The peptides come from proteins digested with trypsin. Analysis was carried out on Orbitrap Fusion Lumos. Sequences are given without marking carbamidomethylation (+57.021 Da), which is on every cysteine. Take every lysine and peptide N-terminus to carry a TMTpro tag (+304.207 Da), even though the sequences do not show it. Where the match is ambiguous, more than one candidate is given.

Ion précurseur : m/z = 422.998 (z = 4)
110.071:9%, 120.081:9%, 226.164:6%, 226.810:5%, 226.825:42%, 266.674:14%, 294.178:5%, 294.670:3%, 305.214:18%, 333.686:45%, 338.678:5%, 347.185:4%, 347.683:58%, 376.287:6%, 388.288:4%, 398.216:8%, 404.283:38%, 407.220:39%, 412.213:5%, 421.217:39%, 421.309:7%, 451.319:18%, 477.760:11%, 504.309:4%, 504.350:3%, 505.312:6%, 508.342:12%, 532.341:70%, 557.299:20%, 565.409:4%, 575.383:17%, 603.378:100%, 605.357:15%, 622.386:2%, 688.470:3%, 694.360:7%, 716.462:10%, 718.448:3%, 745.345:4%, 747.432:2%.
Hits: {"HN(+0.98)HFLLNGK": 0.98}
Modifications: deamidation on N2 | Molecular formula: C65[13C]14H123N17[15N]4O19 | Share of listed intensity explained: 36% | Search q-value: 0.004 | Neutral mass: 1687.963 Da
Fragment ions:
110.071:9% H immonium, 120.081:9% F immonium, 226.164:6% y1++, 226.810:5% ?, 226.825:42% ?, 266.674:14% ?, 294.178:5% ?, 294.670:3% ?, 305.214:18% intact tag, 333.686:45% ?, 338.678:5% b3-H2O++, 347.185:4% ?, 347.683:58% b3++, 376.287:6% ?, 388.288:4% ?, 398.216:8% int HFL, 404.283:38% ?, 407.220:39% ?, 412.213:5% b4-H2O++, 421.217:39% b4++, 421.309:7% ?, 451.319:18% y1, 477.760:11% b5++, 504.309:4% ?, 504.350:3% ?, 505.312:6% ?, 508.342:12% y2, 532.341:70% ?, 557.299:20% b2, 565.409:4% ?, 575.383:17% ?, 603.378:100% ?, 605.357:15% y3-NH3, 622.386:2% y3, 688.470:3% ?, 694.360:7% b3, 716.462:10% ?, 718.448:3% y4-NH3, 745.345:4% ?, 747.432:2% ?.